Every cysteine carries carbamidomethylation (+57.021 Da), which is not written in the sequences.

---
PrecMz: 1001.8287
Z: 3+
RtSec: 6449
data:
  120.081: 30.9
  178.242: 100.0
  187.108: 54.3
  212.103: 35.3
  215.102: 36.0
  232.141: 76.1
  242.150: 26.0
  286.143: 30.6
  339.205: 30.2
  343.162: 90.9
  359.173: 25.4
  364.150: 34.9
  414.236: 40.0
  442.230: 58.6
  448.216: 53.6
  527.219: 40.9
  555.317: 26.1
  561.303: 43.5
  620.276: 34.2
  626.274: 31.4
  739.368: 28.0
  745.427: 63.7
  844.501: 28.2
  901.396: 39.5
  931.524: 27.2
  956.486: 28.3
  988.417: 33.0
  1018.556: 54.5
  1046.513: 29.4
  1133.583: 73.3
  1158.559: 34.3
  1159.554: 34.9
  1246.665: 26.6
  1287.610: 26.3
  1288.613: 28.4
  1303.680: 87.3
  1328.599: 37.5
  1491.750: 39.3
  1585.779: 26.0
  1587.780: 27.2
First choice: GGPGMQEMLSPTAALAGMGLDSSVALITDGR
Confidence in the match: 99%
Other candidates: none found
Mods: none | Mass error: +4.4 ppm | Explained intensity: 52% | Bond coverage: 14 of 30 | Observed mass: 3002.464 Da | Residues the ladder does not order: G1-P3, G4-L9, P11-A14, L15-A16, G17-M18, S23-V24, A25-L26, T28-D29, G30-R31
Fragment ions:
  187.108 internal SV
  212.103 b(3)
  232.141 y(2)
  242.150 internal LAG
  286.143 internal SPT
  359.173 internal GMGL
  414.236 y(8)-NH3++
  448.216 y(4)
  561.303 y(5)
  745.427 y(7)
  901.396 b(9)
  931.524 y(9)
  988.417 b(10)
  1018.556 y(10)
  1133.583 y(11)
  1246.665 y(12)
  1303.680 y(13)
  1328.599 b(14)
  1491.750 y(15)

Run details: The specimen is from Moorella thermoacetica ATCC 39073. Conditions of this sample: strain: ATCC 39073. Digestion enzyme: trypsin. The instrument in this experiment was Orbitrap Fusion Lumos; ions were fragmented by HCD.